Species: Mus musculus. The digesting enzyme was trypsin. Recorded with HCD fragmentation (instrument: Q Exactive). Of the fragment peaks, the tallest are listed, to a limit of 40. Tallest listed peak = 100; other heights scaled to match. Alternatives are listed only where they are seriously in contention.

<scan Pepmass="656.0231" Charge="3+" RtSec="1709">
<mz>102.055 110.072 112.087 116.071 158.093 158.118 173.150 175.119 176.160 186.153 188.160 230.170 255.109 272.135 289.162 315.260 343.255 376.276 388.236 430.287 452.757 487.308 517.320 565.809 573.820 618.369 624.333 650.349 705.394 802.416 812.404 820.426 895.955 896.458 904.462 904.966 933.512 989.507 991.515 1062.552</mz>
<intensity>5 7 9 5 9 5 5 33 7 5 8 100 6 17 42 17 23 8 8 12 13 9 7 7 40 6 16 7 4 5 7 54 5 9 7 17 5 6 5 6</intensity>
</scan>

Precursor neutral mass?
With 1.00728 as the proton mass, (m/z − 1.00728) × 3 = 1965.047 Da.

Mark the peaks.
175.12 (y1) | 289.16 (y2) | 388.24 (y4++) | 452.76 (y5++) | 573.82 (y7++) | 812.40 (y12++) | 343.26 (b1) | 430.29 (b2) | 517.32 (b3) | 618.37 (b4) | 705.39 (b5) | 820.43 (b6) | 933.51 (b7) | 1062.55 (b8) | 158.09 (y1-NH3) | 272.14 (y2-NH3) | 802.42 (b6-H2O) | 315.26 (a1) | 650.35 (prec-NH3+++) | 487.31 (internal-EK[+229.1629]) | 102.06 (imm. E) | 112.09 (imm. R-NH3) | 230.17 (tag ion)

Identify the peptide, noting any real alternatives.
[+229.1629]-LSSTSDIEEK[+229.1629]ENR [0.99]

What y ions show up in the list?
y1, y2, y4, y5, y7 and y12.